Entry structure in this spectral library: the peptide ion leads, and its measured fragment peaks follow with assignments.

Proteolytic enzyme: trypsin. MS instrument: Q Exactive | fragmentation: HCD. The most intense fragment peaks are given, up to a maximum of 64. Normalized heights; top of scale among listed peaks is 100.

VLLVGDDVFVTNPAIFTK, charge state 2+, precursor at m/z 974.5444
147.113;5[y1] 169.097;6[int. PA] 185.165;49[a2] 199.180;3[int. LL-CO] 212.103;3[int. NP] 213.159;100[b2] 216.098;3[int. TN] 219.149;3[int. VF-CO] 227.175;6[int. LL] 247.144;4[int. VF]
248.160;10[y2] 267.207;3 270.181;5[int. LVG] 272.124;3[int. VGD] 281.222;7 282.181;7[int. PAI] 283.140;4[int. NPA] 288.082;6[int. GDD] 312.228;4 326.243;51[b3]
330.129;3[int. DDV] 359.155;4 362.171;3[int. DVF] 369.140;4 369.250;3 383.266;3[int. LLVG] 384.187;5[int. TNPA] 385.209;4[int. LVGD] 387.150;16[int. VGDD] 395.228;24[y3]
397.316;5[a4] 425.312;5[b4] 429.249;3[int. PAIF] 440.214;2 458.224;4 462.235;2[int. FVTN] 468.209;3 482.224;4 486.219;4 497.271;4
500.235;7 508.313;7[y4] 534.218;4 599.302;4 633.287;4 644.340;2 676.402;35[y6] 694.377;3[b7-H2O] 712.389;5[b7] 743.406;2
790.444;10[y7] 891.492;20[y8] 990.561;14[y9] 1137.630;24[y10] 1236.697;5[y11] 1237.703;6[y11 M+1] 1351.725;5[y12] 1466.756;4[y13] 1467.754;5[y13 M+1] 1523.774;19[y14]
1524.776;28[y14 M+1] 1622.845;6[y15] 1623.844;8[y15 M+1] 1736.931;3
Match confidence: 0.99

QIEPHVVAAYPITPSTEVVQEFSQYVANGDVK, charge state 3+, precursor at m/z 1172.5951
246.181;37[y2] 258.108;11[int. QE] 268.129;25[int. TPS-H2O] 286.139;11[int. TPS] 294.181;17[int. PIT-H2O] 312.191;40[int. PIT] 369.176;11 379.161;15[int. SQY] 397.171;26 415.181;54[int. PSTE]
418.229;34[y4] 478.229;11[int. SQYV] 486.255;14 514.250;46[int. PSTEV] 532.272;47[y5] 575.330;16[int. PHVVAA] 588.275;17[b5-NH3] 603.309;99[y6] 605.307;15[b5] 613.318;23[int. PSTEVV]
676.378;10[a6] 686.363;11[b6-H2O] 687.344;22[b6-NH3] 702.376;42[y7] 704.372;30[b6] 738.392;22 741.375;12 786.415;24[b7-NH3] 803.440;24[b7] 825.436;11
857.452;18[b8-NH3] 865.441;36[y8] 870.418;11 874.477;19[b8] 928.490;35[b9-NH3] 945.514;44[b9] 993.498;16[y9] 1080.526;45[y10] 1090.567;15[b10-H2O] 1091.554;47[b10-NH3]
1108.577;100[b10] 1227.599;41[y11] 1228.601;42[y11 M+1] 1289.589;24 1301.691;13[b12-NH3] 1318.715;21[b12] 1319.717;21[b12 M+1] 1356.641;32[y12] 1357.640;35[y12 M+1] 1384.732;14
1401.751;20[b13-H2O] 1402.749;32[b13-H2O M+1] 1419.761;33[b13] 1420.764;37[b13 M+1] 1467.679;21[y13-NH3] 1468.677;22[y13-NH3 M+1] 1484.700;31[y13] 1485.702;40[y13 M+1] 1583.769;28[y14] 1584.770;42[y14 M+1]
1682.814;15 1683.831;18 2097.008;12[y19] 2098.015;25[y19 M+1]
Match confidence: 0.99

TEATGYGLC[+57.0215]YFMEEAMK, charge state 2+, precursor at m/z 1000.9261
140.070;10 147.113;15[y1] 155.081;5[int. AT-H2O] 159.076;6[int. TG] 168.065;7 173.092;14[int. AT] 185.092;9 193.097;9[int. GY-CO] 201.087;6[int. EA] 203.102;57[a2]
212.103;12[int. ATG-H2O] 213.087;6[b2-H2O] 221.092;8[int. GY] 230.113;6[int. ATG] 231.097;100[b2] 261.090;6[int. ME] 266.112;5 277.118;6 278.113;9[int. GYG] 278.153;16[y2]
284.124;15[b3-H2O] 296.106;7[int. C[+57.0215]Y-CO] 302.134;41[b3] 304.128;7[int. TGY-H2O] 322.139;6[int. TGY] 324.101;9[int. C[+57.0215]Y] 330.129;9[int. EEA] 331.144;7[int. GLC[+57.0215]] 341.145;7 349.137;6
349.190;20[y3] 365.181;7 371.156;5 379.160;6[int. TGYG] 385.171;7[b4-H2O] 390.132;6[int. MEE] 403.178;6[b4] 420.176;7 424.182;9 442.193;13[b5-H2O]
460.222;6[y4-H2O] 461.169;7[int. MEEA] 462.230;9 471.168;13[int. C[+57.0215]YF] 478.233;25[y4] 577.260;6 605.256;10[b6-H2O] 607.275;22[y5] 662.279;5[b7-H2O] 738.315;26[y6]
885.383;25[y7] 1048.447;23[y8] 1208.478;34[y9] 1312.615;14 1321.559;11[y10] 1322.564;12[y10 M+1] 1378.582;41[y11] 1379.585;46[y11 M+1] 1541.643;9[y12] 1542.649;13[y12 M+1]
1598.669;18[y13] 1599.670;23[y13 M+1] 1700.716;9 1771.755;6
Match confidence: 0.99